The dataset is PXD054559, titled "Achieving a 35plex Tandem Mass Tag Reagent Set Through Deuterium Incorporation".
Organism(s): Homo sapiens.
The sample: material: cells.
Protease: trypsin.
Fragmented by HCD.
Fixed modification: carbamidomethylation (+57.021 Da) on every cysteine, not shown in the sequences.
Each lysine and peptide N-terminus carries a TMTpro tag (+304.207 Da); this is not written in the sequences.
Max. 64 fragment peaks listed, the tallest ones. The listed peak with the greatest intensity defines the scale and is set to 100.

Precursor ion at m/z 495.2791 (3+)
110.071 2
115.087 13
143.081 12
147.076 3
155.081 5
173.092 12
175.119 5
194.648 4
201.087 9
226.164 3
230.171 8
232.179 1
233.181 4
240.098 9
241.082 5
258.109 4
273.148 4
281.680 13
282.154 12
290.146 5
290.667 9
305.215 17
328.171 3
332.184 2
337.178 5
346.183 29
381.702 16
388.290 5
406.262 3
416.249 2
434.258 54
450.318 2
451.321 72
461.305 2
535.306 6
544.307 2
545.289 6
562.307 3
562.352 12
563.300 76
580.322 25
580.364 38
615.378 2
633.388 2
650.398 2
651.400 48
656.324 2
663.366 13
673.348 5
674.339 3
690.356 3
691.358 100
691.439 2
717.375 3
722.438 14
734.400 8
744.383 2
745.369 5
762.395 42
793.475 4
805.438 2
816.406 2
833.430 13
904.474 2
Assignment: EEQAAAEK
Est. probability: 99%
Calculated mass: 1482.8175 Da; Matched intensity: 78%; Bonds covered: 7 of 7; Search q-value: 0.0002
Peaks accounted for:
691.358,b3
563.300,b2
451.321,y1
434.258,b1
651.400,y3
762.395,b4
580.364,y2
305.215,whole tag
722.438,y4
281.680,y2-H2O²⁺
833.430,b5
115.087,internal AA-CO
663.366,a3
173.092,internal AE-CO
143.081,internal AA
562.352,y2-H2O
240.098,internal EQ-H2O
201.087,internal AE
734.400,a4
535.306,a2
545.289,b2-H2O
745.369,b4-NH3
673.348,b3-H2O
258.109,internal EQ
793.475,y5
226.164,y1²⁺
406.262,a1
674.339,b3-NH3
633.388,y3-H2O
816.406,b5-NH3
744.383,b4-H2O
805.438,a5
904.474,b6